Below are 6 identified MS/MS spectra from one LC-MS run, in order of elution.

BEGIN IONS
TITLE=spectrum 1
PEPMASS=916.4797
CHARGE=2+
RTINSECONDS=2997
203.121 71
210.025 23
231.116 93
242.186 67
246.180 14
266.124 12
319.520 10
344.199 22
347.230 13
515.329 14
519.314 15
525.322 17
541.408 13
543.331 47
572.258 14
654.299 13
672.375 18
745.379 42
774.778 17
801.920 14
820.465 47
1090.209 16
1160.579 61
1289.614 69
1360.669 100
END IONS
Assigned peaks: 246.180 y2 +VK, 347.230 y3 +T, 519.314 y5 +TA, 1160.579 y12, 1289.614 y13 +E, 1360.669 y14 +A, 231.116 b2 +MV, 344.199 b3 +L, 543.331 b5 +KA, 672.375 b6 +E, 525.322 b5-18, 203.121 a2, 242.186 int(LK)
Ranking:
#1 MVLKAEGADPTEATATVK [0.90]
Elemental formula: C78H134N20O28S
Backbone bonds with an ion: 8 of 17
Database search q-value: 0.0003

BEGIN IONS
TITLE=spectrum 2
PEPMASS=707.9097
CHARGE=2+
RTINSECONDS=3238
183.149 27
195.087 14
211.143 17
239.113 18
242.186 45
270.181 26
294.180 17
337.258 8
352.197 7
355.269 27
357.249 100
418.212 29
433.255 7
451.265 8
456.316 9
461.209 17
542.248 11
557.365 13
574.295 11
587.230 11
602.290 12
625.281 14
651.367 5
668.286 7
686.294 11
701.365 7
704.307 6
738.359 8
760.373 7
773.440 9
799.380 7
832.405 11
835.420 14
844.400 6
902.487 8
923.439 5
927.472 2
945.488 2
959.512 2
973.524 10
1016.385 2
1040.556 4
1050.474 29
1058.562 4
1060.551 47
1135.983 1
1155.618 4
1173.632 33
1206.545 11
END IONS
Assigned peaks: 357.249 y3 +PLK, 456.316 y4 +V, 557.365 y5 +T, 773.440 y7 +TD, 902.487 y8 +E, 973.524 y9 +A, 1060.551 y10 +S, 1173.632 y11 +I, 651.367 y12^2+ +K, 242.186 b2 +LK, 355.269 b3 +I, 1058.562 b10, 1155.618 b11 +P, 337.258 b3-18, 1040.556 b10-18, 183.149 int(PL-28), 211.143 int(PL)
Ranking:
#1 LKISAETDTVPLK [0.99]
Elemental formula: C63H111N15O21
Backbone bonds with an ion: 10 of 12
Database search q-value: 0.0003

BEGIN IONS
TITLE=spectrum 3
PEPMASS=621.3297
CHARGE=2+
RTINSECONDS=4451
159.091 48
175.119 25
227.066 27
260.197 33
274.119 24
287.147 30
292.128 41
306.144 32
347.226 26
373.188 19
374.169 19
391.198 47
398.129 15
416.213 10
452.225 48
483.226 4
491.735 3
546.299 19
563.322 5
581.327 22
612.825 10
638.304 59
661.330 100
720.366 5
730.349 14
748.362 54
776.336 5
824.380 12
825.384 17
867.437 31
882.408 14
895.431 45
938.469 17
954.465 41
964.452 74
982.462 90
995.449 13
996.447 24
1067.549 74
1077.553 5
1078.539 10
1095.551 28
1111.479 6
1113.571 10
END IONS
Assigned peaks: 260.197 y2 +LK, 347.226 y3 +S, 581.327 y5 +SF, 825.384 y7 +ED, 938.469 y8 +I, 546.299 b4, 661.330 b5 +D, 748.362 b6 +S, 895.431 b7 +F, 982.462 b8 +S, 491.735 b8^2+, 1095.551 b9 +L, 563.322 y5-18, 287.147 b2-17, 730.349 b6-18, 964.452 b8-18, 483.226 b8-17^2+, 1077.553 b9-18, 1078.539 b9-17, 720.366 a6, 867.437 a7, 954.465 a8, 1067.549 a9, 612.825 precursor-17^2+
Ranking:
#1 FRIEDSFSLK [0.99]
Elemental formula: C57H88N14O17
Backbone bonds with an ion: 8 of 9
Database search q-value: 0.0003
Probable co-eluting peptide: EDGGGWWYNR, charge 2, m/z 620.26; its peaks: 175.119 y1, 452.225 y3, 638.304 y4, 824.380 y5, 995.449 y8

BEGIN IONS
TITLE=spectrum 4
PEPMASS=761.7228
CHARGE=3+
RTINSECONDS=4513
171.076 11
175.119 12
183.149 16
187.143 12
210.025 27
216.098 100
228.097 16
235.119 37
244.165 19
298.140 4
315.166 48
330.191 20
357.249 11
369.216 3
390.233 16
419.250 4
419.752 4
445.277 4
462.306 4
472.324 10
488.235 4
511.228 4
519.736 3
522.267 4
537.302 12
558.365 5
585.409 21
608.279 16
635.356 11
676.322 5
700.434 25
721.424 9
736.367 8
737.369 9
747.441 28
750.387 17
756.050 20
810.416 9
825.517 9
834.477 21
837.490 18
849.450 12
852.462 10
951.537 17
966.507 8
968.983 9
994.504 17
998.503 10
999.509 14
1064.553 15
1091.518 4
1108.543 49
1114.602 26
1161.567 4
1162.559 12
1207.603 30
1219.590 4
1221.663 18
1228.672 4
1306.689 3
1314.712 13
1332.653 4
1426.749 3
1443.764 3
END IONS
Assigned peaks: 175.119 y1 +R, 472.324 y4 +ALL, 585.409 y5 +I, 700.434 y6 +D, 837.490 y7 +H, 419.250 y7^2+, 951.537 y8 +N, 1114.602 y9 +Y, 1314.712 y11 +SL, 235.119 b2 +HP, 1064.553 y18-18^2+, 330.191 b3-18, 608.279 b5-18, 519.736 b9-18^2+, 756.050 precursor-17^3+, 419.752 y7^2+ 13C
Ranking:
#1 HPLYDSQQSLYNHDIALLR [0.99]
Elemental formula: C102H155N29O31
Backbone bonds with an ion: 9 of 18
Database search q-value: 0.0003
Protein's organism: Salmo salar

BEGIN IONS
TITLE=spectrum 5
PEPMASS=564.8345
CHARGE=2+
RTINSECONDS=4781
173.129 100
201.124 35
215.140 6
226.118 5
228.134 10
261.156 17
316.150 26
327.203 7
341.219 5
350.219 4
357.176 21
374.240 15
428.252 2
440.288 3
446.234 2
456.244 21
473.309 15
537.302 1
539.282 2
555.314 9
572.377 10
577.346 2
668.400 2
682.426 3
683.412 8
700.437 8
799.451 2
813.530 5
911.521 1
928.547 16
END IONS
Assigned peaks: 261.156 y2 +NK, 374.240 y3 +L, 473.309 y4 +V, 572.377 y5 +V, 700.437 y6 +Q, 928.547 y8 +DI, 201.124 b2 +SI, 316.150 b3 +D, 683.412 y6-17, 911.521 y8-17, 539.282 b5-18, 173.129 a2, 228.134 int(QV), 327.203 int(QVV), 341.219 int(IQV), 357.176 int(DIQ), 440.288 int(IQVV), 456.244 int(DIQV)
Ranking:
#1 SIDIQVVLNK [0.99]
Elemental formula: C50H89N13O16
Backbone bonds with an ion: 7 of 9
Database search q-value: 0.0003
Protein's organism: Salmo salar

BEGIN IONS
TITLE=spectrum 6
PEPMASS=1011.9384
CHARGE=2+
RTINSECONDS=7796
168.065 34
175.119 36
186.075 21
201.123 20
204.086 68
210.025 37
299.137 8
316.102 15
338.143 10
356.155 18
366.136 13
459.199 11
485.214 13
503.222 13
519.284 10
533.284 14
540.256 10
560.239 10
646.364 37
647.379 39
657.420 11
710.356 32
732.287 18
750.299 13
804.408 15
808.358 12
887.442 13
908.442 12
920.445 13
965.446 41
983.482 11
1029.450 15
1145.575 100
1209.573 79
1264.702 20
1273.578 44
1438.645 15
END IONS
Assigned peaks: 175.119 y1 +R, 540.256 y4 +AFM[Oxidation], 710.356 y6 +LG, 1029.450 y9 +GM[Oxidation]D, 1273.578 y11 +PF, 750.299 b9, 533.284 y5-64, 646.364 y6-64, 808.358 y7-17, 965.446 y9-64, 1209.573 y11-64, 1438.645 y14-64, 299.137 b4-18, 356.155 b5-18, 503.222 b6-18, 560.239 b7-18, 732.287 b9-18
Ranking:
#1 TGGTGFGGDPFGM[Oxidation]DLGAFM[Oxidation]R [0.90]
Elemental formula: C87H127N23O29S2
Backbone bonds with an ion: 5 of 19
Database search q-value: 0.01
Protein's organism: Salmo salar

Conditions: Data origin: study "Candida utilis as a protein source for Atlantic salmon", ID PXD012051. Species sampled: Salmo salar. The sample: material: blood plasma. Digestion enzyme: trypsin. Tandem mass spectra were obtained on Q Exactive.